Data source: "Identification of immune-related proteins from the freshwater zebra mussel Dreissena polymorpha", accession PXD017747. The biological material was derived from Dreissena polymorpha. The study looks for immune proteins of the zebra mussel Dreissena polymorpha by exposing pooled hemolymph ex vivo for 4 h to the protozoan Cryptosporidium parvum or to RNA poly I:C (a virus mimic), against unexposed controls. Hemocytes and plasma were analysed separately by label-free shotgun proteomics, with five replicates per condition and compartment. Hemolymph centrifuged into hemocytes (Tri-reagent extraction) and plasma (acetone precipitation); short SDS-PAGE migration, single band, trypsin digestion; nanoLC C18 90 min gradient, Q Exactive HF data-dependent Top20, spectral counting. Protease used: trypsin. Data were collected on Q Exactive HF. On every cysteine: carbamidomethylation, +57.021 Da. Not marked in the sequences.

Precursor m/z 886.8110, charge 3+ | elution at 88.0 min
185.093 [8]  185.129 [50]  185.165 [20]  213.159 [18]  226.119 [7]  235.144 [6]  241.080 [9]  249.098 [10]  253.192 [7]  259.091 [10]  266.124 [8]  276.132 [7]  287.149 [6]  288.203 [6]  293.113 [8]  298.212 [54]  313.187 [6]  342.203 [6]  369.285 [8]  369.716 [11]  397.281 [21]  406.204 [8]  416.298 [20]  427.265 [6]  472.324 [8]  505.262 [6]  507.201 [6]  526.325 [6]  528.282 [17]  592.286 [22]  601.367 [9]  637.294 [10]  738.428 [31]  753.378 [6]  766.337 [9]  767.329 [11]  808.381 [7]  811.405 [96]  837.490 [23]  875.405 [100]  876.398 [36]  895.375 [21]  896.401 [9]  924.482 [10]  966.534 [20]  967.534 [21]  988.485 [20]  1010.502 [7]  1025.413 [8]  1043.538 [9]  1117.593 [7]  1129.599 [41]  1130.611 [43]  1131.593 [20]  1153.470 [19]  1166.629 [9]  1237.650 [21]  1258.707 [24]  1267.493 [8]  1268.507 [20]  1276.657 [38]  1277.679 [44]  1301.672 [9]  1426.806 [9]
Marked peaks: 592.29 y5; 875.41 y8; 988.49 y9; 1301.67 y12; 1010.50 y18^2+; 1237.65 y22^2+; 185.13 b2; 298.21 b3; 397.28 b4; 811.41 y8-CH4SO; 1166.63 y11-CH4SO; 369.29 a4; 342.20 VLE internal; 427.27 LANK internal; 505.26 VLEY internal
Candidate: LAIVLEYVEDVLANKIPADNVM[Oxidation]GR [90%]
PTMs: oxidation on M22
Molecular formula: C118H196N30O37S
Calculated monoisotopic mass: 2657.4098 Da
Precursor mass error: +0.5 ppm
Share of listed intensity explained: 37%
Cleavages seen: 8 of 23
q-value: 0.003
Species: Dreissena polymorpha
Observed mass: 2657.411 Da
Residues the ladder does not order: L1-A2, L5-E6, Y7-L12, A13-K15, P17-D19, N20-R24
Likely interfering peptide: HQEEIEEEENLFYEVHEVVVR (3+), giving 266.12 b2; 472.32 y4; 601.37 y5; 637.29 b5; 738.43 y6; 766.34 b6; 837.49 y7; 895.38 b7; 966.53 y8; 1129.60 y9; 1153.47 b9